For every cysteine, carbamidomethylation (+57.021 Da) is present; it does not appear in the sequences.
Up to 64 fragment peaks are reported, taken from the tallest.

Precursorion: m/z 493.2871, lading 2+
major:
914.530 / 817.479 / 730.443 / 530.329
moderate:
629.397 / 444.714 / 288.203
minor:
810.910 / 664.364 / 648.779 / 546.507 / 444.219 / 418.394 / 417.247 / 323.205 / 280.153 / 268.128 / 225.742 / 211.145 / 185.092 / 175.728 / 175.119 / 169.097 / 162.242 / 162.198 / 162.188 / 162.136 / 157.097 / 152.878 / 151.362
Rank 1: APSTVIELR
Assignment confidence: 0.99
Bond coverage: 8 of 8 | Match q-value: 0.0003 | Neutral mass: 984.560 Da | Stretches of unproven order: none
Fragment ions:
mz,ion
157.097,int PS-CO
169.097,b2
175.119,y1
185.092,int PS
288.203,y2
417.247,y3
530.329,y4
629.397,y5
730.443,y6
817.479,y7
914.530,y8

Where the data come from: The sample derives from Carassius carassius. Enzymatic digestion was performed using trypsin. Instrument: Q Exactive.